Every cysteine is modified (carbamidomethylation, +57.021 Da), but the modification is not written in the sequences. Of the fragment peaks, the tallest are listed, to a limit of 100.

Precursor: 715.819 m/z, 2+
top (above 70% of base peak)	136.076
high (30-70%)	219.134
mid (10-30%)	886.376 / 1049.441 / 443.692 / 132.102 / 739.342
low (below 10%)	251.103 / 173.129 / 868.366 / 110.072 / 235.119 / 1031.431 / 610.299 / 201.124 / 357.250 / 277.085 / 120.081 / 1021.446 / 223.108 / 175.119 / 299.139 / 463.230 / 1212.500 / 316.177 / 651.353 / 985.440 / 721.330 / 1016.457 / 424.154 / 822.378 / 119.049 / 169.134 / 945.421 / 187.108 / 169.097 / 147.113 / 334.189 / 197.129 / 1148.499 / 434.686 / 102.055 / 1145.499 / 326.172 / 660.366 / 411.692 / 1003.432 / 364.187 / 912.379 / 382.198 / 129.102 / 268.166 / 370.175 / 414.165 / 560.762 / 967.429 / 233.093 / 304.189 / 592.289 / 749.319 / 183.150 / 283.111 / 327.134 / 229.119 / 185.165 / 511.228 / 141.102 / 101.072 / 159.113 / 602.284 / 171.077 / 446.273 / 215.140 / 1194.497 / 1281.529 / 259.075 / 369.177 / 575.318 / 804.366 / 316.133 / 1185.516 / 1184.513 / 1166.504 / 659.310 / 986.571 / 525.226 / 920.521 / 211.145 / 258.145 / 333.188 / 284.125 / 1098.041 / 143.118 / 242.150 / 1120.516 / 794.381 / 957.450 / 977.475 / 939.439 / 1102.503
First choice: HPVEFEM[Oxidation]YYSL
How sure: 99%
Close rivals: none found
Mods: oxidation on M7 | Formula: C67H91N13O20S | Calculated monoisotopic mass: 1429.6224 Da | Explained intensity: 78% | Bonds covered: 9 of 10 | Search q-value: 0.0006 | Organism: Cupriavidus necator | Precursor neutral mass: 1429.623 Da
Assigned peaks:
mz,ion
132.102,y1
219.134,y2
382.198,y3
235.119,b2
334.189,b3
463.230,b4
610.299,b5
739.342,b6
370.175,b6++
886.376,b7
443.692,b7++
1049.441,b8
525.226,b8++
1212.500,b9
201.124,y2-H2O
364.187,y3-H2O
316.177,b3-H2O
592.289,b5-H2O
721.330,b6-H2O
822.378,b7-CH4SO
868.366,b7-H2O
434.686,b7-H2O++
985.440,b8-CH4SO
1031.431,b8-H2O
1148.499,b9-CH4SO
1194.497,b9-H2O
1281.529,b10-H2O
1021.446,a8
1184.513,a9
169.134,int PV-CO
197.129,int PV
223.108,int YS-CO
229.119,int VE
233.093,int YS-H2O
251.103,int YS
259.075,int EM[Oxidation]-H2O
277.085,int EM[Oxidation]
299.139,int YY-CO
326.172,int PVE
327.134,int YY
414.165,int YYS
424.154,int FEM[Oxidation]
602.284,int PVEFE
749.319,int PVEFEM[Oxidation]
102.055,imm E
110.072,imm H
120.081,imm F
136.076,imm Y
1185.516,a9 M+1

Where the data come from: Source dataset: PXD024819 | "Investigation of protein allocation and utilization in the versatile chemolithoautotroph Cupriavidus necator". Source species: Cupriavidus necator H16. For digestion, trypsin was used. Fragment spectra were generated by HCD and measured on Q Exactive HF.